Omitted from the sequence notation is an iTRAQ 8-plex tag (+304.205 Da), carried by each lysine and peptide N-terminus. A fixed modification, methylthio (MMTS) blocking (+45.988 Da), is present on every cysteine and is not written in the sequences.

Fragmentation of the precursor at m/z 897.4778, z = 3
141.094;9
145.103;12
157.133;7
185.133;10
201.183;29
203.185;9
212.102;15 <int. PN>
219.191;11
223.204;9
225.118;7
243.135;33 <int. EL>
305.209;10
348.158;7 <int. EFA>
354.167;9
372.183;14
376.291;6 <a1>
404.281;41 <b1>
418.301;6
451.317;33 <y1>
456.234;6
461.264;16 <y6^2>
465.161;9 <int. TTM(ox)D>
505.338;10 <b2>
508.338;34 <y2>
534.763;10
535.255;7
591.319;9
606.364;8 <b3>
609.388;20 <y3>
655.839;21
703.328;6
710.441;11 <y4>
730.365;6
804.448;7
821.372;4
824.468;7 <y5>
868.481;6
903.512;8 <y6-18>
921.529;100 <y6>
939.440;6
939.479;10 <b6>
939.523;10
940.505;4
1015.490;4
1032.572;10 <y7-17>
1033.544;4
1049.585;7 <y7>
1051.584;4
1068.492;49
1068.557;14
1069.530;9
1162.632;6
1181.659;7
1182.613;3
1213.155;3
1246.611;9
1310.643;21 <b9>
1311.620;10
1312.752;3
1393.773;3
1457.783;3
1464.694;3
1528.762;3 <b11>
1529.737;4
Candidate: VTTM(ox)DAELEFAIQPNTTGK [very high, 99%]
Mods: oxidation on M4
Monoisotopic mass: 2689.4094 Da
Precursor mass error: +0.8 ppm
Explained intensity: 52%
Bonds covered: 13 of 18
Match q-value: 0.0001
Neutral mass: 2689.412 Da

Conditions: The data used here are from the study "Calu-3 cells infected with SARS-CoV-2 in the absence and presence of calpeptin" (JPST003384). Biological source: Homo sapiens. Sample details: strain: Calu-3; material: cells. Cleavage enzyme: trypsin. The mass spectrometer used for acquisition was TripleTOF 5600.